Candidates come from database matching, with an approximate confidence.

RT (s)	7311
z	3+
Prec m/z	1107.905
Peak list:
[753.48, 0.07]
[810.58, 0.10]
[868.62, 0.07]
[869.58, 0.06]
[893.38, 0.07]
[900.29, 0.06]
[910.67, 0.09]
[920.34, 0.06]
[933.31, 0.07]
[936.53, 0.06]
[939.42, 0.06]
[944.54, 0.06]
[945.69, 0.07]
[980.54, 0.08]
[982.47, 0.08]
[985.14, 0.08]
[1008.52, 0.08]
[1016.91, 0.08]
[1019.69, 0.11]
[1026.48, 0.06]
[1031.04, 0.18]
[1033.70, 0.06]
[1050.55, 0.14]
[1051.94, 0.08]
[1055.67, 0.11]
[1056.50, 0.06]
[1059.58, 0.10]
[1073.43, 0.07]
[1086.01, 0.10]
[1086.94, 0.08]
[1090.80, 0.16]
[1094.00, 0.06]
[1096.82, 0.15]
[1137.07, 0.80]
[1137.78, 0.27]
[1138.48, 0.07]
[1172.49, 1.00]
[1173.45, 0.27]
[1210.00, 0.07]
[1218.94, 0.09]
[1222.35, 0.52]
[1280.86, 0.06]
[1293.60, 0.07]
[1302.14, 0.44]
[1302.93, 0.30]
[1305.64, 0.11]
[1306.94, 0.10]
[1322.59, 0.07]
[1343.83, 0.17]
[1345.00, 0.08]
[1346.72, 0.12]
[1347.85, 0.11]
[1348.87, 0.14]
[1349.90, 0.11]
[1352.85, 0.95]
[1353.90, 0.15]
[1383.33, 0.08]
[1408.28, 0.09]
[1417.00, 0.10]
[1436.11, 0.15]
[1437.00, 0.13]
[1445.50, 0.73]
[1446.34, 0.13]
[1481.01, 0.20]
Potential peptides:
1) FTNAGQTC[Carbamidomethyl]VAPDYILVHESVK[Label:13C(6)15N(2)]DDLITALSK[Label:13C(6)15N(2)] | tentative, 55%
Matched peaks: 753.48 y7, 868.62 y8, 1031.04 y18(2+), 1050.55 b10, 1137.07 y20(2+), 1172.49 y21(2+), 1302.14 y23(2+), 1305.64 y12

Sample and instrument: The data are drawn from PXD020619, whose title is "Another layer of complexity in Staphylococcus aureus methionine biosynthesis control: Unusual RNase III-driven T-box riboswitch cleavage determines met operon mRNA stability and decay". The specimen is from Staphylococcus aureus subsp. aureus str. Newman. Cleaved with trypsin. Acquired with CID fragmentation. Fragment masses are of low resolution, good to about 0.5 m/z.